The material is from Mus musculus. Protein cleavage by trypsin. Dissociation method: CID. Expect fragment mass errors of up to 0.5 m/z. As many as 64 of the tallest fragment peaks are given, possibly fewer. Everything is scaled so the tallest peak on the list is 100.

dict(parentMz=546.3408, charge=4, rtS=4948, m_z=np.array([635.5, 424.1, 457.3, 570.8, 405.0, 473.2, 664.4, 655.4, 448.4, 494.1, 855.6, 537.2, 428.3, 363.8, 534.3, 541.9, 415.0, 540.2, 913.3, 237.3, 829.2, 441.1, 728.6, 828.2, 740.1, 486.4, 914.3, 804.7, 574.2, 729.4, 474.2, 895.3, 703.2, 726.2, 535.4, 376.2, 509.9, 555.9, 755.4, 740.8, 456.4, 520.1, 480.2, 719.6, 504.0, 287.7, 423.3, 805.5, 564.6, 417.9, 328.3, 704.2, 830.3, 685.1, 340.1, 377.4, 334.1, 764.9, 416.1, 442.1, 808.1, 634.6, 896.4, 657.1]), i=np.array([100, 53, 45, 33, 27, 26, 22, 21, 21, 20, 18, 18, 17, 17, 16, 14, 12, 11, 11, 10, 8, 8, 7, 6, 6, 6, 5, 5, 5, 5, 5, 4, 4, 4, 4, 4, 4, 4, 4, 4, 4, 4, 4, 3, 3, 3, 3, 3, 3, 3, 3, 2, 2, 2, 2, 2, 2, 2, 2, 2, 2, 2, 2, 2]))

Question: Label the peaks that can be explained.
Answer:
* 376.2 = y1
* 473.2 = y2
* 237.3 = y2++
* 574.2 = y3
* 703.2 = y4
* 664.4 = y8++
* 655.4 = b4
* 363.8 = b5++
* 428.3 = b6++
* 635.5 = b8++
* 855.6 = b12++ or b6
* 913.3 = y13++ or y6
* 474.2 = y2 M+1
* 704.2 = y4 M+1

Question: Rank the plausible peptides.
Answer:
1. [+229.1629]-QLALAEGK[+229.1629]PIETPK[+229.1629], probability 99%